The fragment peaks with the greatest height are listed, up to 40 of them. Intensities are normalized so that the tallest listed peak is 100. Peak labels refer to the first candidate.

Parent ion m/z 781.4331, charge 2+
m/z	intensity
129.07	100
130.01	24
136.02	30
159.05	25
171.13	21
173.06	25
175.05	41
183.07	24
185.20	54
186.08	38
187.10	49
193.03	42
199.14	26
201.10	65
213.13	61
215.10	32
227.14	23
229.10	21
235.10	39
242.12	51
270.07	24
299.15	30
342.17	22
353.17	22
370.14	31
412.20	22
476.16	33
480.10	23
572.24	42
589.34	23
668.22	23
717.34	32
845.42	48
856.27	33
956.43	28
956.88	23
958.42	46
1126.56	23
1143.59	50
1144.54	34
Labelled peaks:
- 193.03: y2
- 845.42: y8
- 235.10: b2
- 589.34: b5
- 958.42: b8
- 1143.59: b10
- 175.05: y2-H2O
- 956.43: y9-NH3
- 572.24: b5-NH3
- 1126.56: b10-NH3
- 476.16: b4 or y5
- 717.34: y7 or b6
- 1144.54: b10 M+1
Best match: YALQLQQIQGLISS
Confidence: 0.99
PTMs: none
Molecular formula: C70H116N18O22
Calculated mass: 1560.8512 Da
Precursor mass error: +0.3 ppm
Explained intensity: 34%
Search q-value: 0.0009
Protein match: Keratin, type I cytoskeletal 13 (KRT13, P13646)
Measured neutral mass: 1560.852 Da
Order not fixed by the main ion series: Y1-A2, L3-L5, Q7-I8, Q9-G10

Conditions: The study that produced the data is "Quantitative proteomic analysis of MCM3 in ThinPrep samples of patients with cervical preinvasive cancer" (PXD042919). Origin (species): Homo sapiens. Sample conditions: material: cervical cytology cells (ThinPrep liquid-based sample); method: Orbitrap Fusion Lumos, DDA. Peptides were generated by digestion with trypsin. Low-resolution MS/MS; allow 0.5 m/z on fragment masses.